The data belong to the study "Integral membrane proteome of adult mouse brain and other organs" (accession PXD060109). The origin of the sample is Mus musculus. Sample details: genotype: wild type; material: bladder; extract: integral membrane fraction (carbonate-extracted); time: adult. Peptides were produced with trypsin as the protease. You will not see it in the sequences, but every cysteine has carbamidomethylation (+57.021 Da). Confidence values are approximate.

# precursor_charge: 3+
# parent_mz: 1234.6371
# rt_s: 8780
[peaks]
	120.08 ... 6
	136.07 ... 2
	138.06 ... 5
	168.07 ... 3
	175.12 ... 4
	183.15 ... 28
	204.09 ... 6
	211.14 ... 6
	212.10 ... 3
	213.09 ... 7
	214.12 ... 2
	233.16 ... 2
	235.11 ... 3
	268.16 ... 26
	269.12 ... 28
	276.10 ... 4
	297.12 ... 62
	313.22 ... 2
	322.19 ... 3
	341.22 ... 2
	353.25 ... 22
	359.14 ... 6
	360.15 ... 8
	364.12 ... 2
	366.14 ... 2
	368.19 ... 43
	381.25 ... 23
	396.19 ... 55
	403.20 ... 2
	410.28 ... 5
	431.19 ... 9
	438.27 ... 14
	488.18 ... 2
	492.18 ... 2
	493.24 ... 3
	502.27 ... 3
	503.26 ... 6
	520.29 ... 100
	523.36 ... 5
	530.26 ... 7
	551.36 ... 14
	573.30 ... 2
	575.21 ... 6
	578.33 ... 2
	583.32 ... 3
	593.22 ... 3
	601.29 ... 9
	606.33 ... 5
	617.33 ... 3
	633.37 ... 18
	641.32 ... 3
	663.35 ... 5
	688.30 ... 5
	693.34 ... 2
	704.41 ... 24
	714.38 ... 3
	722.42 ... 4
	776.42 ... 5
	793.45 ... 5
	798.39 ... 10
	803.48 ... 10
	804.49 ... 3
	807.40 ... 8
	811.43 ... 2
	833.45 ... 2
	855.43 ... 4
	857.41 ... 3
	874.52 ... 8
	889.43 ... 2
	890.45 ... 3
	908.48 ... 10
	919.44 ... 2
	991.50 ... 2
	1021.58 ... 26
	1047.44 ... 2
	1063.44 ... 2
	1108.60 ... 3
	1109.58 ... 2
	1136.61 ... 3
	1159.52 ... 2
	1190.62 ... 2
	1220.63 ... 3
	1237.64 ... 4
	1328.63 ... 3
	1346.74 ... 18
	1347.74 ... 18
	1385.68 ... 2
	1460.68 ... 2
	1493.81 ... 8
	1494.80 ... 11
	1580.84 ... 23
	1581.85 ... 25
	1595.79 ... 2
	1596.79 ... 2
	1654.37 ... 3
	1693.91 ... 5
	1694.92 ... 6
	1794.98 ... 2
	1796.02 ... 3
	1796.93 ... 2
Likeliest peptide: (-17.03)-QGGAVPIGIGIGNADISEM(+15.99)QTISFIPDFAVAIPTFR
P(correct): 99%
Formula: C168H261N41O51S | Bond coverage: 21 of 35 | Observed mass: 3700.889 Da | Stretches of unproven order: Q1-A4, I11-Q20, T21-I22, P33-T34
Identified fragments:
| m/z | ion |
|---|---|
| 520.29 | y4 |
| 297.12 | b4 |
| 396.19 | b5 |
| 368.19 | a5 |
| 183.15 | PI-CO internal |
| 269.12 | a4 |
| 268.16 | AVP internal |
| 1021.58 | y9 |
| 1581.85 | y14 isotope |
| 704.41 | y6 |
| 381.25 | AVPI internal |
| 1580.84 | y14 |
| 1347.74 | y12 isotope |
| 633.37 | y5 |
| 1346.74 | y12 |
| 551.36 | PIGIGI internal |
| 438.27 | PIGIG internal |
| 803.48 | y7 |
| 431.19 | PDFA internal |
| 601.29 | PDFAVA internal |
| 874.52 | y8 |
| 360.15 | PDF internal |
| 1493.81 | y13 |
| 530.26 | PDFAV internal |
| 213.09 | PD internal |
| 120.08 | immonium F |
| 211.14 | PI internal |
| 503.26 | y4-NH3 |
| 663.35 | b8 |
| 776.42 | b9 |
| 606.33 | b7 |
| 175.12 | y1 |
| 276.10 | M(+15.99)Q internal |
| 502.27 | y4-H2O |
| 617.33 | y11++ |
| 493.24 | b6 |
| 322.19 | y2 |
| 1136.61 | y10 |
| 235.11 | SF internal |
| 341.22 | IGIG internal |
| 833.45 | b10 |
| 578.33 | a7 |
| 364.12 | SEM(+15.99) internal |
| 1794.98 | y16 |